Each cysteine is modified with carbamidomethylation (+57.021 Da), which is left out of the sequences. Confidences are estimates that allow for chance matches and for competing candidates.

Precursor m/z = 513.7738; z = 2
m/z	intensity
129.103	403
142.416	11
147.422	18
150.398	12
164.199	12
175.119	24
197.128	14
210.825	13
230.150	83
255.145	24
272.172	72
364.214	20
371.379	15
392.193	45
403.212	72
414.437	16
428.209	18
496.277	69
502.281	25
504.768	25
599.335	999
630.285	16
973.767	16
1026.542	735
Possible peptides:
1) [-17.0265]-QSTKPVMPR [near certain]
Mods: cyclisation to pyroglutamate on the N-terminus | Calculated monoisotopic mass: 1025.5328 Da | Mass error: +0.2 ppm | Intensity explained: 76% | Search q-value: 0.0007 | Measured neutral mass: 1025.533 Da | Order not shown by the fragments: Q1-T3
Peaks accounted for:
129.103	403	unassigned
142.416	11	unassigned
147.422	18	unassigned
150.398	12	unassigned
164.199	12	unassigned
175.119	24	y1
197.128	14	internal PV
210.825	13	unassigned
230.150	83	internal TK
255.145	24	y2-NH3
272.172	72	y2
364.214	20	y6++
371.379	15	unassigned
392.193	45	unassigned
403.212	72	y3
414.437	16	unassigned
428.209	18	unassigned
496.277	69	unassigned
502.281	25	y4
504.768	25	precursor-H2O++
599.335	999	y5
630.285	16	unassigned
973.767	16	unassigned
1026.542	735	precursor

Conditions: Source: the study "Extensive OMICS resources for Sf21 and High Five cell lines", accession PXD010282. Organisms in this study: Spodoptera frugiperda and Trichoplusia ni. The sample: strain: High Five; material: cells; extract: tryptic peptides, high pH reversed-phase prefractionated; method: MaxQuant Andromeda peak list, HCD FTMS. Enzyme: trypsin. These are deconvoluted peaks, so an ion of higher charge, the precursor included, can appear at its 1+ m/z.